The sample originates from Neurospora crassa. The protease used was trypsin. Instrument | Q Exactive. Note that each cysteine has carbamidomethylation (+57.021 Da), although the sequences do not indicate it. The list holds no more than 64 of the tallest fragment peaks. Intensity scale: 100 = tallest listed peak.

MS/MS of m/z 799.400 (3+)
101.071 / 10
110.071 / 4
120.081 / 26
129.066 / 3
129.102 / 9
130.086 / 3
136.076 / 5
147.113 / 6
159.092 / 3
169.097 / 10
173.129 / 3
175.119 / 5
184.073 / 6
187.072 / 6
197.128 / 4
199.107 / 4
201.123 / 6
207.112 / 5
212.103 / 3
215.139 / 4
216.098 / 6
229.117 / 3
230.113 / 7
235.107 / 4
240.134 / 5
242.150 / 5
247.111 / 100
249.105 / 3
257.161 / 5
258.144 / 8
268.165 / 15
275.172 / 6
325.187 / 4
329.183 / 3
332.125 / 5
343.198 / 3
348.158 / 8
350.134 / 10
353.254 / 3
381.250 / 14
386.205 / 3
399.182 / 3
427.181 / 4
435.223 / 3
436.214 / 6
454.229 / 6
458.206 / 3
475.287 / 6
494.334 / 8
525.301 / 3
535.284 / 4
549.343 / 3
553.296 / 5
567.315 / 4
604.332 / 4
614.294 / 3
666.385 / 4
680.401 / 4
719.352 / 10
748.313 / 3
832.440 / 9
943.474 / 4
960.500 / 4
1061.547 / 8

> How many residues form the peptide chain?
It has 21 residues.

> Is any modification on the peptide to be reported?
None to report.

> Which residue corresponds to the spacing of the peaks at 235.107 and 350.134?
The residue mass of aspartate (D) is 115.027, which matches the gap of 115.027.

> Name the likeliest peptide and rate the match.
FSDLTDSLQSQLTQIDESIQK
Est. probability: 0.99

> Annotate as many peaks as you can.
* 101.07 = Q immonium
* 120.08 = F immonium
* 129.10 = y1-H2O
* 130.09 = y1-NH3
* 147.11 = y1
* 207.11 = a2
* 235.11 = b2
* 257.16 = y2-H2O
* 258.14 = y2-NH3
* 275.17 = y2
* 325.19 = QLT-H2O internal
* 329.18 = SLQ internal
* 332.13 = b3-H2O
* 343.20 = QLT internal
* 350.13 = b3
* 475.29 = y4
* 604.33 = y5
* 719.35 = y6
* 748.31 = b7-H2O
* 832.44 = y7
* 943.47 = y8-NH3
* 960.50 = y8
* 1061.55 = y9